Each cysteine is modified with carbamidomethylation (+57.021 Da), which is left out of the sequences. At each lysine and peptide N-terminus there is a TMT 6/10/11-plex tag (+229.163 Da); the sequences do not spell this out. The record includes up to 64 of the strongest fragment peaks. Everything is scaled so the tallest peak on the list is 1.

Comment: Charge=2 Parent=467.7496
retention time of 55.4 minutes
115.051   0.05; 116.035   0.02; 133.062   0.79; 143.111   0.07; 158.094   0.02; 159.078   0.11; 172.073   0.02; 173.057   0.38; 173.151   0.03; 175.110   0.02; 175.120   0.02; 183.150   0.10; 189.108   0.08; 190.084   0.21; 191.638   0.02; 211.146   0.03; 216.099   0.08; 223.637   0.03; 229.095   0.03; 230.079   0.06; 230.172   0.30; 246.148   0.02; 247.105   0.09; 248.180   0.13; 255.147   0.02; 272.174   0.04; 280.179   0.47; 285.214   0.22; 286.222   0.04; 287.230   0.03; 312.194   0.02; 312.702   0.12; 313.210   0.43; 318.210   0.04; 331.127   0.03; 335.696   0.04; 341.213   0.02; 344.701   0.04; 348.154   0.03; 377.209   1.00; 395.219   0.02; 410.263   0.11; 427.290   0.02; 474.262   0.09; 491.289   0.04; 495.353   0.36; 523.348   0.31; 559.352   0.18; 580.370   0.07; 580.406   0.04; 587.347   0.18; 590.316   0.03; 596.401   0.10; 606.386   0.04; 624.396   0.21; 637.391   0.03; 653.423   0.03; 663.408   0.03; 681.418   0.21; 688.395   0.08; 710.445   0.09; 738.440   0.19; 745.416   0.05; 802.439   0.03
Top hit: M(+15.99)PITGGN (prob. 0.99)
Modifications: oxidation on M1; Intensity explained: 63%; Bond coverage: 6 of 6; From protein: Urocanate reductase (Dhaf_4309, B8FUP4); Taxon: Desulfitobacterium hafniense; Neutral mass: 933.485 Da; Termini: one end was not made by the enzyme
What each peak is: 115.051 y1-H2O, 116.035 y1-NH3, 133.062 y1, 159.078 internal TG, 172.073 y2-H2O, 173.057 y2-NH3, 183.150 internal PI-CO, 190.084 y2, 211.146 internal PI, 216.099 internal TGG, 229.095 y3-H2O, 230.079 y3-NH3, 230.172 tag ion, 247.105 y3, 312.194 internal PIT, 331.127 y4-NH3, 348.154 y4, 377.209 b1, 410.263 b2-CH4SO, 474.262 b2, 523.348 b3-CH4SO, 559.352 a3, 587.347 b3, 624.396 b4-CH4SO, 681.418 b5-CH4SO, 688.395 b4, 738.440 b6-CH4SO, 745.416 b5, 802.439 b6

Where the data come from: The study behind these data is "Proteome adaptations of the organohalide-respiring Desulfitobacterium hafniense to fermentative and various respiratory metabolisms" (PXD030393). Taxon: Desulfitobacterium hafniense DCB-2. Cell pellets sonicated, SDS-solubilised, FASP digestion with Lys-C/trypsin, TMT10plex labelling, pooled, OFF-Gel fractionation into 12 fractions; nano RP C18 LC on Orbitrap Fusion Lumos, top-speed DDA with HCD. Experimental condition: strain: DCB-2; material: cells; extract: OFF-Gel peptide fraction; fraction: 07. The digesting enzyme was trypsin. Spectra were acquired by HCD fragmentation; the instrument was Orbitrap Fusion Lumos.